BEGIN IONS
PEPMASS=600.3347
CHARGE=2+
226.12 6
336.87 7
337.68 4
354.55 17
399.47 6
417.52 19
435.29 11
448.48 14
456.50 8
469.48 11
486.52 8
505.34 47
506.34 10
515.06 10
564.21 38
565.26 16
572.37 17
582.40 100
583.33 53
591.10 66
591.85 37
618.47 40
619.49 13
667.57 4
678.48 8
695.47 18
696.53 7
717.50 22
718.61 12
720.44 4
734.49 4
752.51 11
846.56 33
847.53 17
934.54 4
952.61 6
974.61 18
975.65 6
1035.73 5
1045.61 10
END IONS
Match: GPAQEVIGTVTK
Probability: 99%
Competing matches: none found
Mods: none | Calculated monoisotopic mass: 1198.6558 Da | Share of listed intensity explained: 64% | Cleavages seen: 8 of 11 | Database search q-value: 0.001 | Protein's organism: Synechocystis sp. | Observed mass: 1198.655 Da | Residues the ladder does not order: G1-P2, T9-V10, T11-K12
Assigned peaks: 226.12 (b3), 448.48 (y4), 505.34 (y5), 506.34 (y5 isotope), 582.40 (b6), 591.10 (prec-H2O++), 618.47 (y6), 619.49 (y6 isotope), 678.48 (b7-NH3), 695.47 (b7), 696.53 (b7 isotope), 717.50 (y7), 718.61 (y7 isotope), 734.49 (b8-H2O), 752.51 (b8), 846.56 (y8), 847.53 (y8 isotope), 934.54 (b10-H2O), 952.61 (b10), 974.61 (y9), 975.65 (y9 isotope), 1035.73 (b11-H2O), 1045.61 (y10)

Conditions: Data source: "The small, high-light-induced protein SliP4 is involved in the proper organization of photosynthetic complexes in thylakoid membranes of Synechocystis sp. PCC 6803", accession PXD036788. The sample was obtained from Synechocystis sp. PCC 6803. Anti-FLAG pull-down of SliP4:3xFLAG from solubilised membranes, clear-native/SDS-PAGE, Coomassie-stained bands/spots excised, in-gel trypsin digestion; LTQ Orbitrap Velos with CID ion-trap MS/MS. The protease used was trypsin. Analysis was carried out on LTQ Orbitrap Velos. MS2 resolution: low (0.5 m/z tolerance).